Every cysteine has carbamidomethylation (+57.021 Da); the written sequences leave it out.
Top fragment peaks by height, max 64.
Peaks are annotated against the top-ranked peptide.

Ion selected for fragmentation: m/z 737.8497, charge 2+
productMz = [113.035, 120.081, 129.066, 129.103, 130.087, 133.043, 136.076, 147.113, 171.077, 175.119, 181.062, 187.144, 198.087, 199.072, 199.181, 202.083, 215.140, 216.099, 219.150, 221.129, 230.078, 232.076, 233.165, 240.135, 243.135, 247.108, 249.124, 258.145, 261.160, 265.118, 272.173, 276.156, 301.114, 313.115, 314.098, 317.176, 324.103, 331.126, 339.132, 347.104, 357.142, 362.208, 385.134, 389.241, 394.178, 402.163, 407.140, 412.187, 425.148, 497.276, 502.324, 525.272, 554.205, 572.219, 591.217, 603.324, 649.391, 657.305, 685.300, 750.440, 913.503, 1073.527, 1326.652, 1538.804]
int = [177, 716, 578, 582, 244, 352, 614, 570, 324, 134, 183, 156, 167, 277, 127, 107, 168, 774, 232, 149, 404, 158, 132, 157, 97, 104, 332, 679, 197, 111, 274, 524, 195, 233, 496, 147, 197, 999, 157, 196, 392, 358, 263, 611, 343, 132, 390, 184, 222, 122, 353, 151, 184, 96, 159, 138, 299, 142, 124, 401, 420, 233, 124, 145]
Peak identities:
- 147.11: y1
- 276.16: y2
- 389.24: y3
- 502.32: y4
- 649.39: y5
- 750.44: y6
- 913.50: y7
- 1073.53: y8
- 216.10: b2
- 331.13: b3
- 402.16: b4
- 129.10: y1-H2O
- 130.09: y1-NH3
- 258.15: y2-H2O
- 198.09: b2-H2O
- 199.07: b2-NH3
- 313.12: b3-H2O
- 314.10: b3-NH3
- 385.13: b4-NH3
- 202.08: ND-CO internal
- 215.14: IE-CO internal
- 221.13: TF-CO internal
- 230.08: ND internal
- 232.08: AC internal
- 233.17: FL-CO internal
- 243.14: IE internal
- 247.11: YT-H2O internal
- 249.12: TF internal
- 261.16: FL internal
- 265.12: YT internal
- 301.11: NDA internal
- 324.10: CY internal
- 347.10: DAC internal
- 362.21: TFL internal
- 394.18: YTF-H2O internal
- 407.14: CYT-H2O internal
- 412.19: YTF internal
- 425.15: CYT internal
- 525.27: YTFL internal
- 572.22: CYTF internal
- 120.08: immonium F
- 133.04: immonium C(cam)
- 136.08: immonium Y
Top hit: TNDACYTFLIEK
Chance of being right: 99%
Modifications: only the fixed ones | Elemental formula: C65H99N15O22S | Calculated monoisotopic mass: 1473.6810 Da | Precursor error: +2.6 ppm | Cleavages seen: 10 of 11 | Precursor neutral mass: 1473.685 Da | Order not fixed by the main ion series: T1-N2

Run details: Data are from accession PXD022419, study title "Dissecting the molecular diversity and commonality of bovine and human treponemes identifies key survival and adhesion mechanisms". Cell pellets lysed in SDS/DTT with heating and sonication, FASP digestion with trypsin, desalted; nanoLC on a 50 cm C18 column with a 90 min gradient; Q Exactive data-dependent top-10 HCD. The sample: material: cell pellet. The protease used was trypsin. Acquisition instrument: Q Exactive.